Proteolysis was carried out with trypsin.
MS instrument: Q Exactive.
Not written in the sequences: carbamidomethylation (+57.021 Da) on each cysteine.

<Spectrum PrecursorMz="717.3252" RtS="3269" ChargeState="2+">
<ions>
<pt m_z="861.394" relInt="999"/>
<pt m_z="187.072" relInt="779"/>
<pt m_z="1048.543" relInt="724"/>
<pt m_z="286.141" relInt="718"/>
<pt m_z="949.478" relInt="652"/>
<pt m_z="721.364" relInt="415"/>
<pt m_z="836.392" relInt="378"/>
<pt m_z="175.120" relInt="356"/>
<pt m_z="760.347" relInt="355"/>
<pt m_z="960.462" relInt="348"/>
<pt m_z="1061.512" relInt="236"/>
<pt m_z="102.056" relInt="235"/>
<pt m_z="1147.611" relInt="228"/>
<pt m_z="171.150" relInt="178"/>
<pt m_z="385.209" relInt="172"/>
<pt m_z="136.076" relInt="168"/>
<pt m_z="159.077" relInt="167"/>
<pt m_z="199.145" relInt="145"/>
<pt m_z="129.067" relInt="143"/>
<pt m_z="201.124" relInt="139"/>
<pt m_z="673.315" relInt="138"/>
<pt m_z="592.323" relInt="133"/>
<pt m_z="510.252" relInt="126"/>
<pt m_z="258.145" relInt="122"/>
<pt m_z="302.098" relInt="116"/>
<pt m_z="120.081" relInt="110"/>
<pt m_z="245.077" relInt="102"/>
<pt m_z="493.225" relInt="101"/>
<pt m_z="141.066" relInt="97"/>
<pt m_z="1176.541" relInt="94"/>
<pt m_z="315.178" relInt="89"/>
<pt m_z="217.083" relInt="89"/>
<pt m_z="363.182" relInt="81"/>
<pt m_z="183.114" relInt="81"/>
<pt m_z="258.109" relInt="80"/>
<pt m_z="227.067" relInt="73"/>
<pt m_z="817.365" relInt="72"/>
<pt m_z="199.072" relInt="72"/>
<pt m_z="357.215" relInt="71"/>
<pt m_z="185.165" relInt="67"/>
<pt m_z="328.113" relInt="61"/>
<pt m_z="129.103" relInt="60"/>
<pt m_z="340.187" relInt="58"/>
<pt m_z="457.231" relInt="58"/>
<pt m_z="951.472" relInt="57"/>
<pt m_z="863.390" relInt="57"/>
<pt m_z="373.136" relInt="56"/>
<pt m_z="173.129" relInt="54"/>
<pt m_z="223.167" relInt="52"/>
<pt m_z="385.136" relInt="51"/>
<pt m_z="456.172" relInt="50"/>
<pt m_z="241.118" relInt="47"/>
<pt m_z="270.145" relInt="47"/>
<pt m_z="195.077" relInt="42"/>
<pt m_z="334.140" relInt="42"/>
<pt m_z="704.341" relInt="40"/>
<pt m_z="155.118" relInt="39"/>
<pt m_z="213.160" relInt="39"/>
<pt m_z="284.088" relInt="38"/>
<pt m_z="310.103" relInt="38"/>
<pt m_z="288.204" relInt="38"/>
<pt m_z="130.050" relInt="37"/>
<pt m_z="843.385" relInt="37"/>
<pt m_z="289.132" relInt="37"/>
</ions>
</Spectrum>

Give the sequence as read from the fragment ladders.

Neutral precursor mass: 1432.636 Da, from m/z 717.3252 at charge 2+.

Series: y; read from: C-terminus; start: water plus a proton (19.018):
y1 175.120: +156.102 = R
y3 363.182: +188.062 = a gap, perhaps G + M, or S + T
y4 510.252: +147.070 = F
y5 673.315: +163.063 = Y
y6 760.347: +87.032 = S
y7 861.394: +101.047 = T
y8 960.462: +99.068 = V
y9 1061.512: +101.050 = T
y10 1176.541: +115.029 = D
From the final y ion to the whole peptide (MH+): 257.10 = a gap, perhaps A + W, or C(+57.02) + P, or E + Q

b ions: N-terminus first, starting mass one proton (1.007):
b ion 129.067: +128.060 = a gap, perhaps Q, or A + G
b ion 258.109: +129.042 = E
b ion 373.136: +115.027 = D

From these steps alone: <gap 128.060>EDTVTSYF<gap 188.062>R.

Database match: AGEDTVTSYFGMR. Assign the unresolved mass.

The gap of 128.060 is AG, calculated 128.059.
The gap of 188.062 is GM, calculated 188.062.
Calculated mass 1432.629 Da; observed 1432.636 Da.

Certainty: 99%
Ions assigned: 102.056 imm E; 120.081 imm F; 129.067 b2; 136.076 imm Y; 175.120 y1; 258.109 b3; 284.088 internal GED-H2O; 289.132 y2-NH3; 302.098 internal GED; 363.182 y3; 373.136 b4; 456.172 b5-H2O; 493.225 y4-NH3; 510.252 y4; 673.315 y5; 760.347 y6; 843.385 y7-H2O; 861.394 y7; 960.462 y8; 1061.512 y9; 1176.541 y10
Apparently also in the isolation window: GEVVVIDENFGVR (2+), giving 187.072 b2; 286.141 b3; 385.209 b4; 592.323 y5; 721.364 y6; 836.392 y7; 949.478 y8; 1048.543 y9; 1147.611 y10